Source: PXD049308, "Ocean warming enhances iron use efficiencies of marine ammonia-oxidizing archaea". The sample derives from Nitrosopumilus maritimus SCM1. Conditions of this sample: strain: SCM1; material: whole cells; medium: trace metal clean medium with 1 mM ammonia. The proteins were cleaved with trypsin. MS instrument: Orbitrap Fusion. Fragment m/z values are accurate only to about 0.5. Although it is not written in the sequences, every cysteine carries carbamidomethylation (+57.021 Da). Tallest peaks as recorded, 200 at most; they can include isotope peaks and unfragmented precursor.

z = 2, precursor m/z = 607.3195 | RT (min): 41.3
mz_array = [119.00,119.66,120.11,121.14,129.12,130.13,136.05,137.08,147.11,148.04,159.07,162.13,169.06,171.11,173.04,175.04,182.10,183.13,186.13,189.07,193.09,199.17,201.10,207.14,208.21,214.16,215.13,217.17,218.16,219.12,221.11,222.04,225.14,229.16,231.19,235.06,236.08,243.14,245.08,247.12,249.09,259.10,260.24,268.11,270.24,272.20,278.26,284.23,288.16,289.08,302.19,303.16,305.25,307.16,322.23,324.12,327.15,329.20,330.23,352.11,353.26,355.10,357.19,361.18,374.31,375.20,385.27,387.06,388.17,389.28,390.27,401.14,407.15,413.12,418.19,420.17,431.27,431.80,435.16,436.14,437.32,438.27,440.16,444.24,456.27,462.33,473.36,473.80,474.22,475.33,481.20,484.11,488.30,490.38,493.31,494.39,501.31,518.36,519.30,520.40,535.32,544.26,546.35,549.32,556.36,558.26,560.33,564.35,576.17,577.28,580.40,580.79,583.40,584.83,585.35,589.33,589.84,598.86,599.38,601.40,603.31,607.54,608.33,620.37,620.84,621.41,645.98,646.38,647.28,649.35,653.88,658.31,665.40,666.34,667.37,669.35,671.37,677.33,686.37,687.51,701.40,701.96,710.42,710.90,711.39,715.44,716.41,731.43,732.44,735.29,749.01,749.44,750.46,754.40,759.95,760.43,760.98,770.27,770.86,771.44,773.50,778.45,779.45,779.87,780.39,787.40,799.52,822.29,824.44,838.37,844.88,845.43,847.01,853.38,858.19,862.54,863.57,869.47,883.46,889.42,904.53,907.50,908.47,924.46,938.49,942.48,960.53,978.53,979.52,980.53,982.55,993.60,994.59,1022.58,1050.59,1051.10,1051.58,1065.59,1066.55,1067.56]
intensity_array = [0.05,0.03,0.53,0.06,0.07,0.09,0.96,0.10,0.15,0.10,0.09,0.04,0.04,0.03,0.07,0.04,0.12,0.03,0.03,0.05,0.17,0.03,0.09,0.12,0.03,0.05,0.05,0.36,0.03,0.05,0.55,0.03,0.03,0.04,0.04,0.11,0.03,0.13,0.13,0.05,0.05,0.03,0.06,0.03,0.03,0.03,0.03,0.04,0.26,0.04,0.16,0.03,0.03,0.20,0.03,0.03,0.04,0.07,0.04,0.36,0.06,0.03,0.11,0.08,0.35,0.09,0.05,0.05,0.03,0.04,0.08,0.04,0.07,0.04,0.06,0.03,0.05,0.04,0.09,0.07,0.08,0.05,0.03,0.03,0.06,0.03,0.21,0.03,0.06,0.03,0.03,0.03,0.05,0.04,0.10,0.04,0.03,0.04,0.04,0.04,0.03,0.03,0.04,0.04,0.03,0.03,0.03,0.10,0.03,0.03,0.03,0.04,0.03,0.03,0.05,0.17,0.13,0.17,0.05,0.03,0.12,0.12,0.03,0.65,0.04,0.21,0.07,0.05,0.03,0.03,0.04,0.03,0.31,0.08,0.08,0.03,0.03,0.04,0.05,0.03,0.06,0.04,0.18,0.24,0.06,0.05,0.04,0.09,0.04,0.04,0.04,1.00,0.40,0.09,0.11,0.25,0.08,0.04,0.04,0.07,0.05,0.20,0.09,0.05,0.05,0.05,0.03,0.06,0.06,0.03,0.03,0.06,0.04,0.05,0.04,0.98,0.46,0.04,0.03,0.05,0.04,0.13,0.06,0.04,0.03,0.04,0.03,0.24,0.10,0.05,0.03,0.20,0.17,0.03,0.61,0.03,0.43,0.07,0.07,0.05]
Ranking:
  YGMLEFVNLK - 0.99
Modified residues: none; Calculated monoisotopic mass: 1212.6213 Da; Cleavages seen: 9 of 9; Organism: Nitrosopumilus maritimus; Measured neutral mass: 1212.624 Da
Annotated peaks: F immonium at 120.11; y1-NH3 at 130.13; y1 at 147.11; a2 at 193.09; b2 at 221.11; y2 at 260.24; a3 at 324.12; b3 at 352.11; b3 isotope at 353.26; y3-NH3 at 357.19; y3 at 374.31; y3 isotope at 375.20; y4 at 473.36; y5 at 620.37; y6-H2O at 731.43; y6 at 749.44; y6 isotope at 750.46; y7 at 862.54; y7 isotope at 863.57; y8 at 993.60; y9 at 1050.59